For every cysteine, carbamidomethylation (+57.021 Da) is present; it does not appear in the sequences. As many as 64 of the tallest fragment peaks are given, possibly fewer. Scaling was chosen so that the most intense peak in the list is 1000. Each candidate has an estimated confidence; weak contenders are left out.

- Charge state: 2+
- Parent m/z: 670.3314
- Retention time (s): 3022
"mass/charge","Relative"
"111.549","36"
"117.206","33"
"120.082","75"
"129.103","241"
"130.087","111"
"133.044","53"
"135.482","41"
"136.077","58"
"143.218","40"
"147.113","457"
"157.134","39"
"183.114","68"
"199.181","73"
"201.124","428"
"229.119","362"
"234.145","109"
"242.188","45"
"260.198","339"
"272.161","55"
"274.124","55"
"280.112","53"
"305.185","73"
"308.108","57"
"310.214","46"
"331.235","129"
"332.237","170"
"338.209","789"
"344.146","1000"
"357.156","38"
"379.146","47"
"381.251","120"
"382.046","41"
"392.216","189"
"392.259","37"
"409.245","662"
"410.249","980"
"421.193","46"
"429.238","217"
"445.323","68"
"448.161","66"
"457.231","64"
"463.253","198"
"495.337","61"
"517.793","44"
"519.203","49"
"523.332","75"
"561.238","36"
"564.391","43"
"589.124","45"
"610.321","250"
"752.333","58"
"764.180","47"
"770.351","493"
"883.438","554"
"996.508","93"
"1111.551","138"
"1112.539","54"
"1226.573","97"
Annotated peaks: y_1 +K (147.113), y_2 +S (234.145), y_3 +A (305.185), y_4 +S (392.216), y_5 +A (463.253), y_6 +F (610.321), y_7 +C (770.351), y_8 +L (883.438), y_10 +DI (1111.551), y_11 +D (1226.573), b_2 +LD (229.119), b_3 +D (344.146), b_4 +I (457.231), y_1-H2O (129.103), y_1-NH3 (130.087), y_7-H2O (752.333), a_2 (201.124), a_4 (429.238), int(LC) (274.124), int(CF-CO) (280.112), int(CF) (308.108), int(CFA) (379.146), int(LCF) (421.193), F immonium (120.082), C(cam) immonium (133.044)
Candidates:
#1 LDDILCFASASK (prob. 0.99)
Modifications: only the fixed ones; Chemical formula: C58H94N14O20S; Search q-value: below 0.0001; Protein match: Beta-lactamase-related domain-containing protein (FUG_LOCUS18735, A0A2H3GP30); Residues: 53-64; Precursor neutral mass: 1338.648 Da; Order taken from the database: none

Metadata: Sample origin: Fusarium graminearum. Recorded for this sample: extract: stress granule-enriched fraction. Enzymatic digestion was performed using trypsin. Spectra from Q Exactive.